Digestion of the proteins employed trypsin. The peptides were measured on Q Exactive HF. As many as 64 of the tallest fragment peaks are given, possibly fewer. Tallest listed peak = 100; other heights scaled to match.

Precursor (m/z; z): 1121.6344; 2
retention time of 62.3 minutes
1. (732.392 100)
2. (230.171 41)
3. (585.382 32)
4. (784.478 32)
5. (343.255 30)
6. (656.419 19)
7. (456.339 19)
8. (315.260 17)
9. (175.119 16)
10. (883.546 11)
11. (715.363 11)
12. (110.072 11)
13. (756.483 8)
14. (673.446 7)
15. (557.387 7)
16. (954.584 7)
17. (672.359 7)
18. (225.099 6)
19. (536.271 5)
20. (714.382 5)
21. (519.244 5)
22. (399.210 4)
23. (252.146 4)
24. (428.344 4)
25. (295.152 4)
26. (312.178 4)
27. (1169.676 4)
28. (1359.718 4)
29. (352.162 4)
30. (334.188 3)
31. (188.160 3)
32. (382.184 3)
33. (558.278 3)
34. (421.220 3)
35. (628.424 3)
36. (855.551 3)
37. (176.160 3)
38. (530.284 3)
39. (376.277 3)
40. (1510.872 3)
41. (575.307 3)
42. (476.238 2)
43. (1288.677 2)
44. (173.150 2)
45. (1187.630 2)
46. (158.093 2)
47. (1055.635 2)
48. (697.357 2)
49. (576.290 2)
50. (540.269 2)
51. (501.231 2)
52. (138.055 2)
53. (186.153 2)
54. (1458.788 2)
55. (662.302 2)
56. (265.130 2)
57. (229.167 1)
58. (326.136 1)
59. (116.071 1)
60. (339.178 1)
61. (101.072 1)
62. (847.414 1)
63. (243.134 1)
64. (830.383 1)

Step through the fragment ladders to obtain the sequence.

The 2+ precursor at m/z 1121.6344 corresponds to a neutral mass of 2241.254 Da.

From a start of water plus a proton (19.018), the y ions read from the C-terminal end:
y1 175.119: +156.101 = R
y2 312.178: +137.059 = H
y3 399.210: +87.032 = S
y4 536.271: +137.061 = H
y6 732.392: +196.121 = a gap consistent with P + V
y7 847.414: +115.022 = D
y(n) 1187.630: +340.216 = a gap that this step does not resolve
y(n) 1288.677: +101.047 = T
y(n) 1359.718: +71.041 = A
y(n) 1458.788: +99.070 = V
Interval from the last y ion to the full peptide (MH+): 783.47 = a gap that this step does not resolve

From a start of one proton (1.007), the b ions read from the N-terminal end:
b1 343.255: +342.248 = L/I with the terminal +229.16
b2 456.339: +113.084 = L/I
b3 585.382: +129.043 = E
b4 656.419: +71.037 = A
b5 784.478: +128.059 = Q
b6 883.546: +99.068 = V
b7 954.584: +71.038 = A
b8 1055.635: +101.051 = T
b(n) 1169.676: +114.041 = perhaps N, or G + G
b(n) 1510.872: +341.196 = a gap that this step does not resolve

Joining the ladders at b 1169.676 and y 847.414: 226.18 = perhaps L/I + L/I

Sequence with mass gaps: [TMT6plex]-LLEAQVAT[114.041][226.18]D[196.121]HSHR. Any L could be I.

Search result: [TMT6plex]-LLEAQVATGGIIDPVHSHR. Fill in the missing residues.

GG accounts for the 114.041 gap (calc. 114.043).
II accounts for the 226.18 gap (calc. 226.168).
PV accounts for the 196.121 gap (calc. 196.121).
The peptide's calculated mass is 2241.243 Da.

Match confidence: high, 99%
Annotated peaks: 175.12 [y1+] | 312.18 [y2+] | 399.21 [y3+] | 536.27 [y4+] | 732.39 [y6+] | 847.41 [y7+] | 1187.63 [y11+] | 1288.68 [y12+] | 1359.72 [y13+] | 1458.79 [y14+] | 343.26 [b1+] | 456.34 [b2+] | 585.38 [b3+] | 656.42 [b4+] | 784.48 [b5+] | 883.55 [b6+] | 954.58 [b7+] | 1055.64 [b8+] | 1169.68 [b10+] | 1510.87 [b13+] | 158.09 [y1-NH3+] | 295.15 [y2-NH3+] | 382.18 [y3-NH3+] | 519.24 [y4-NH3+] | 714.38 [y6-H2O+] | 715.36 [y6-NH3+] | 315.26 [a1+] | 428.34 [a2+] | 557.39 [a3+] | 628.42 [a4+] | 756.48 [a5+] | 855.55 [a6+] | 225.10 [internal-HS] | 243.13 [internal-LE] | 334.19 [internal-PVH] | 421.22 [internal-PVHS] | 558.28 [internal-PVHSH] | 101.07 [immonium Q] | 110.07 [immonium H] | 230.17 [intact tag]